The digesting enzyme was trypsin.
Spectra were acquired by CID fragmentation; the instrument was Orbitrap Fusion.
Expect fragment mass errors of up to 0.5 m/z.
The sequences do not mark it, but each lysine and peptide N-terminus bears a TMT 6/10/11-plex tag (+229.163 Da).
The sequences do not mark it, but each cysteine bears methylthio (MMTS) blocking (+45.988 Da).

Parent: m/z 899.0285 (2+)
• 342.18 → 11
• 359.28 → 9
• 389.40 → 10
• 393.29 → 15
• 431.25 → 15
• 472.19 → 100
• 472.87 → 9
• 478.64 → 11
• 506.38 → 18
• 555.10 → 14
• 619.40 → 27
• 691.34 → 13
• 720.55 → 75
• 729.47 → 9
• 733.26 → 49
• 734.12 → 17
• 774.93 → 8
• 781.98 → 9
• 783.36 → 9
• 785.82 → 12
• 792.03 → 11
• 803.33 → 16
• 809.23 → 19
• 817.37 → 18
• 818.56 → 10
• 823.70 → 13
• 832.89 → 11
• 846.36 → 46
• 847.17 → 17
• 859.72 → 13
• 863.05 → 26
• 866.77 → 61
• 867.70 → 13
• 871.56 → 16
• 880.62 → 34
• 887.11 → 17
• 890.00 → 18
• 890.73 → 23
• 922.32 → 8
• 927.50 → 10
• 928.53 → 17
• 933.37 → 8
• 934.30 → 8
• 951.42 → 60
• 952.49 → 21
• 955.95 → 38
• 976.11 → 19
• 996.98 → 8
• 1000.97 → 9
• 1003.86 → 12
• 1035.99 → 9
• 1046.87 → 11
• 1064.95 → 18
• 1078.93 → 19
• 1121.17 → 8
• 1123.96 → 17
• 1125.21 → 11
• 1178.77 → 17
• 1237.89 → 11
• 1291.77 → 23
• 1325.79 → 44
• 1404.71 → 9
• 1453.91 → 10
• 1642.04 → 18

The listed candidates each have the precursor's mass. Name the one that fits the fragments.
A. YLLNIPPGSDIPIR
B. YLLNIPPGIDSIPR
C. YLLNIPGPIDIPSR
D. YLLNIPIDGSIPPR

Candidate C.

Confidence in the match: very high
Ion assignments: 342.18 y3-NH3+; 359.28 y3+; 393.29 b1+; 472.19 y4+; 506.38 b2+; 619.40 b3+; 733.26 b4+; 734.12 b4+ isotope; 846.36 b5+; 847.17 b5+ isotope; 890.00 precursor-H2O++; 951.42 y9+; 952.49 y9+ isotope; 1178.77 y11+; 1291.77 y12+; 1325.79 b10+; 1404.71 y13+